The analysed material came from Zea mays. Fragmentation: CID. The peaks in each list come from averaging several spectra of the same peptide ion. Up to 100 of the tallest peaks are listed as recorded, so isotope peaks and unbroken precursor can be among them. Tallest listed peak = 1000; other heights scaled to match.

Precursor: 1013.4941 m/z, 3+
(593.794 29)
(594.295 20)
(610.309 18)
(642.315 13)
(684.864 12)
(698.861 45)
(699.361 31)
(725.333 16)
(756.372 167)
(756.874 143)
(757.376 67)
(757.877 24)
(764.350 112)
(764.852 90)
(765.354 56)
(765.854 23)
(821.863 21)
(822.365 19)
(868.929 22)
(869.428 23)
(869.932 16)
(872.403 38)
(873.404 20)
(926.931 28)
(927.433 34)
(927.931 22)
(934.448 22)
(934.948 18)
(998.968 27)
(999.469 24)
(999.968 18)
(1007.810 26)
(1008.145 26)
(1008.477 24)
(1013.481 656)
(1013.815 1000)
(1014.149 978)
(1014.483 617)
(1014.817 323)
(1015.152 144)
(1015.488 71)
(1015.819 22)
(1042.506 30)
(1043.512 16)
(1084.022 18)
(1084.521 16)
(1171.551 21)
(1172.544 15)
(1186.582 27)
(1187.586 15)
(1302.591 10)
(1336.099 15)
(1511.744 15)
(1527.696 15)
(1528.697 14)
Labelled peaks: [(610.309, "y5"), (725.333, "y6"), (872.403, "y7"), (1042.506, "y9"), (1171.551, "y10"), (1302.591, "y11"), (1527.696, "y13"), (764.350, "y13++"), (821.863, "y14++"), (926.931, "y16++"), (1186.582, "b12"), (593.794, "b12++"), (642.315, "b13++"), (698.861, "b14++"), (1511.744, "b15"), (756.372, "b15++"), (868.929, "b17++"), (934.448, "b18++"), (998.968, "b19++"), (1084.022, "b21++"), (1007.810, "prec-NH3+++"), (1013.481, "prec+++"), (594.295, "b12++ iso1"), (699.361, "b14++ iso1"), (756.874, "b15++ iso1"), (757.376, "b15++ iso2"), (757.877, "b15++ iso3"), (764.852, "y13++ iso1"), (765.354, "y13++ iso2"), (765.854, "y13++ iso3"), (822.365, "y14++ iso1"), (869.428, "b17++ iso1"), (869.932, "b17++ iso2"), (873.404, "y7 iso1"), (927.433, "y16++ iso1"), (927.931, "y16++ iso2"), (934.948, "b18++ iso1"), (999.469, "b19++ iso1"), (999.968, "b19++ iso2"), (1008.145, "prec-NH3+++ iso1"), (1008.477, "prec-NH3+++ iso2"), (1013.815, "prec+++ iso1"), (1014.149, "prec+++ iso2"), (1014.483, "prec+++ iso3"), (1043.512, "y9 iso1"), (1084.521, "b21++ iso1"), (1172.544, "y10 iso1"), (1187.586, "b12 iso1"), (1528.697, "y13 iso1")]
What it could be: {"GLVVGLNHHSGDPIDPQMEGIFDNYSVK": "good"}
Calculated mass: 3037.4604 Da
Matched intensity: 89%
Cleavages seen: 10 of 27
Order taken from the database: G1-D12, P16-Q17, G20-I21, N24-K28